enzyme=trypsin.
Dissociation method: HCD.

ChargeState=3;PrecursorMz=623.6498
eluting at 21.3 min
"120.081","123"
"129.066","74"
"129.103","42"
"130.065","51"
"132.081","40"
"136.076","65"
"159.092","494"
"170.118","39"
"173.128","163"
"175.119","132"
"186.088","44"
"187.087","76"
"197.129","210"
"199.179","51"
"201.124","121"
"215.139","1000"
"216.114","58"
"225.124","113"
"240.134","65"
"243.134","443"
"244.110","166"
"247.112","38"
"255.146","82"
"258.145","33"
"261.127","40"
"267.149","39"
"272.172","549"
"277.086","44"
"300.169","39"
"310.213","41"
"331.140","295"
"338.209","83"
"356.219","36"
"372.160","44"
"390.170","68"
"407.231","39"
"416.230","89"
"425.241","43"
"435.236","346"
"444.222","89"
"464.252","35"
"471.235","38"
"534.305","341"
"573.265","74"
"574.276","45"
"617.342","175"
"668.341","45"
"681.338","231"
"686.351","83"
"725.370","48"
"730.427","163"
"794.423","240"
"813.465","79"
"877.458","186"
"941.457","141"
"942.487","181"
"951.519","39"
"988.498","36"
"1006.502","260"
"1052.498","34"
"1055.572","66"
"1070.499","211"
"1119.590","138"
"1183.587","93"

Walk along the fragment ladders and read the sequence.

The neutral mass of the precursor (m/z 623.6498, 3+) is 1867.928 Da.

The y series is read from the C-terminus and starts from water plus a proton (19.018):
y1 175.119: +156.101 = R
y2 272.172: +97.053 = P
y3 435.236: +163.064 = Y
y4 534.305: +99.069 = V
y5 681.338: +147.033 = M(+15.99)
y6 794.423: +113.085 = L/I
y7 941.457: +147.034 = M(+15.99)
y8 1070.499: +129.042 = E
y9 1183.587: +113.088 = L/I
Spacing between the final y ion and MH+: 685.35 = an open gap

The b-ion series, read from the N-terminus, with a start of 1.007 (one proton):
b2 243.134: +242.127 = a gap, perhaps E + L/I, or K + N
b3 356.219: +113.085 = L/I
b 686.351: +330.132 = an open gap

Partial sequence: (242.127 Da)L(330.132 Da)LEM(ox)LM(ox)VYPR. Mass does not tell L from I, so L stands for either.

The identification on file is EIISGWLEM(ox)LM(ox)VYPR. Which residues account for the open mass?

EI weighs 242.127, for the gap of 242.127.
SGW weighs 330.133, for the gap of 330.132.
The whole peptide comes to 1867.921 Da, against 1867.928 measured.

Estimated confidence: 99%
Explained peaks:
175.119 y(1)
272.172 y(2)
435.236 y(3)
534.305 y(4)
681.338 y(5)
794.423 y(6)
941.457 y(7)
471.235 y(7)++
1070.499 y(8)
1183.587 y(9)
243.134 b(2)
356.219 b(3)
686.351 b(6)
255.146 y(2)-NH3
617.342 y(5)-CH4SO
730.427 y(6)-CH4SO
877.458 y(7)-CH4SO
1006.502 y(8)-CH4SO
1052.498 y(8)-H2O
1119.590 y(9)-CH4SO
225.124 b(2)-H2O
338.209 b(3)-H2O
425.241 b(4)-H2O
668.341 b(6)-H2O
215.139 a(2)
173.128 int. IS-CO
201.124 int. IS
216.114 int. GW-CO
240.134 int. ISG-H2O
244.110 int. GW
247.112 int. M(ox)V
258.145 int. ISG
261.127 int. M(ox)L
277.086 int. EM(ox)
300.169 int. WL
331.140 int. SGW
372.160 int. LEM(ox)-H2O
390.170 int. LEM(ox)
444.222 int. ISGW
136.076 imm. Y
159.092 imm. W